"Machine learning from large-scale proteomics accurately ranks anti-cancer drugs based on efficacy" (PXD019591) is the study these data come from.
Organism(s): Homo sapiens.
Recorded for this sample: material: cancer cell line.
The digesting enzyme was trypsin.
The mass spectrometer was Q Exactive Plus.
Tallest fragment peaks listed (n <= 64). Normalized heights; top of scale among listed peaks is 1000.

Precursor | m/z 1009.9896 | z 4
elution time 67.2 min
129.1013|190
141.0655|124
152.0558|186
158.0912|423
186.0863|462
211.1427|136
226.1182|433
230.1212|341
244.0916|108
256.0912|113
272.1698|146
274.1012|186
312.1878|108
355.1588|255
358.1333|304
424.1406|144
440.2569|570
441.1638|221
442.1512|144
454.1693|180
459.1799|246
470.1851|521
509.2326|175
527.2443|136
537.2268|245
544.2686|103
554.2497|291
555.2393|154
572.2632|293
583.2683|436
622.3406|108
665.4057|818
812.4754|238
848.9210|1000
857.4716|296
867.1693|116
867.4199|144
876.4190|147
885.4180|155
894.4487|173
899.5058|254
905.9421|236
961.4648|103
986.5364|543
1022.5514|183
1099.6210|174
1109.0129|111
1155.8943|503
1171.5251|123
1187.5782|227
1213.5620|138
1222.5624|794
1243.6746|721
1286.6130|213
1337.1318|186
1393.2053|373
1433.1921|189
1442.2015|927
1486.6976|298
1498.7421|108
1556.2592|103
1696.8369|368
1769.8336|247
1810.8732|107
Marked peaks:
  272.1698 y2 +PR
  440.2569 y4 +PA
  665.4057 y6 +PK
  812.4754 y7 +F
  899.5058 y8 +S
  986.5364 y9 +S
  1099.6210 y10 +L
  1243.6746 y12 +GS
  622.3406 y12^2
  1486.6976 y13 +Y(+79.97)
  1696.8369 y15 +PL
  848.9210 y15^2
  1810.8732 y16 +N
  905.9421 y16^2
  1222.5624 y21^2
  1286.6130 y22^2 +K
  1337.1318 y23^2 +T
  1442.2015 y25^2 +PL
  1498.7421 y26^2 +L
  1556.2592 y27^2 +D
  1155.8943 y30^3 +PQE
  186.0863 b2 +NA
  358.1333 b4 +GD
  459.1799 b5 +T
  572.2632 b6 +L
  961.4648 y17-18^2
  1213.5620 y21-18^2
  1433.1921 y25-18^2
  442.1512 b5-17
  554.2497 b6-18
  555.2393 b6-17
  158.0912 a2
  544.2686 a6
  211.1427 LP internal
  226.1182 PQ internal
  244.0916 EN internal
  256.0912 GDT-18 internal
  274.1012 GDT internal
  312.1878 TLP internal
  355.1588 PQE internal
  454.1693 PLY(+79.97) internal
  470.1851 PQED internal
  583.2683 PQEDL internal
Peptide candidates:
  NAGDTLPQEDLPLTKPEMFENPLY(+79.97)GSLSSFPKPAPR | very strong
PTMs: phosphorylation on Y24
Chemical formula: C178H275N44O59PS
Calculated mass: 4035.9329 Da
Matched intensity: 77%
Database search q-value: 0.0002
Source protein: Phosphatidylinositol 3,4,5-trisphosphate 5-phosphatase 1 (INPP5D, Q92835)
Residues: 999-1034
Neutral mass: 4035.929 Da